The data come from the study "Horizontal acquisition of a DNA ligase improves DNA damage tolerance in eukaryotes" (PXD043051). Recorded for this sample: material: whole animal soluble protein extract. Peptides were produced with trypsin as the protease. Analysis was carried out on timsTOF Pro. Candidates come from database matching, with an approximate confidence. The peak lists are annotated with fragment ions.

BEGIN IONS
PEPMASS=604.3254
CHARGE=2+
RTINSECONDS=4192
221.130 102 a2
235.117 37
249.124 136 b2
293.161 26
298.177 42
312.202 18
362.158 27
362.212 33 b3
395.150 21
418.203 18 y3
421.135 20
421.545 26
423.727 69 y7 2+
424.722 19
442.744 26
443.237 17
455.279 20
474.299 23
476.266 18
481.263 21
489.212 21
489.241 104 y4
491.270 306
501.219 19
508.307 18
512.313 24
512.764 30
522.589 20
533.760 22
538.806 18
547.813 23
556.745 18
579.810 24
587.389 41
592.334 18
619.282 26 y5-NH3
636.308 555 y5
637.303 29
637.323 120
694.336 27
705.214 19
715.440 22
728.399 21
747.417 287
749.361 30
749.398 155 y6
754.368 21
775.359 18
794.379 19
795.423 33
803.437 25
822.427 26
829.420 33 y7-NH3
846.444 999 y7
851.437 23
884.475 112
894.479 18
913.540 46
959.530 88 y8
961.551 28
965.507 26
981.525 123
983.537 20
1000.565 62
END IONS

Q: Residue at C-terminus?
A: Arginine, symbol R.

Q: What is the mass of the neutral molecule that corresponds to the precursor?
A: Neutral mass = 2 × (m/z − 1.00728) = 1206.636 Da.

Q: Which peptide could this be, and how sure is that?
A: TFLPIFAQDR
Chance of being right: 99%